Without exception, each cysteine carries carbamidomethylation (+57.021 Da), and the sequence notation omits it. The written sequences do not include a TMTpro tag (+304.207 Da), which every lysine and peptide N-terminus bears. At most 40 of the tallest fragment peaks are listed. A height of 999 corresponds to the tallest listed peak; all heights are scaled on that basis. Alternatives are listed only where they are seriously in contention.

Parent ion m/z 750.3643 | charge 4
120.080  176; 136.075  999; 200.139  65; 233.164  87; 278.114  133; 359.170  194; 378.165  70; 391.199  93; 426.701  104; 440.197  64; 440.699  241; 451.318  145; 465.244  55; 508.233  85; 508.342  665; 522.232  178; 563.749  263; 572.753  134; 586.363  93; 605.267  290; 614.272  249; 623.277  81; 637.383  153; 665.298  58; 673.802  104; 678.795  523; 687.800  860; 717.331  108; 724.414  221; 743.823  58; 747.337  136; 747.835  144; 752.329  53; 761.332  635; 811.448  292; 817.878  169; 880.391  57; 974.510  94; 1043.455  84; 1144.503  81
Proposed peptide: CHDYYTTEFLYNLYSSEGK
Confidence in the match: confident, 99%
Close rivals: none
Mass error: -2.4 ppm; Matched intensity: 84%; Protein's organism: Homo sapiens; Order not shown by the fragments: H2-D3, Y11-L13
Peak annotations:
136.075 immonium Y
687.800 b8^2
508.342 y2
761.332 b9^2
678.795 b8-H2O^2
811.448 y5
563.749 b6-H2O^2
614.272 b7-H2O^2
440.699 b4^2
724.414 y4
359.170 b3^2
522.232 b5^2
120.080 immonium F
817.878 b10^2
637.383 y3
451.318 y1
572.753 b6^2
278.114 internal-YN
717.331 b3
974.510 y6
391.199 internal-LYN
1043.455 b5
1144.503 b6
623.277 b7^2
378.165 internal-TEF
880.391 b4
465.244 b1
752.329 b9-H2O^2

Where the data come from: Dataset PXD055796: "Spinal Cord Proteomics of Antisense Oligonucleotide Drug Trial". The biological source of the sample is Homo sapiens. Sample conditions: run type: fraction series; material: spinal cord tissue; extract: high-pH reversed-phase peptide fraction; fraction: 86. Proteolysis: trypsin. Instrument and fragmentation method: Orbitrap Astral, HCD.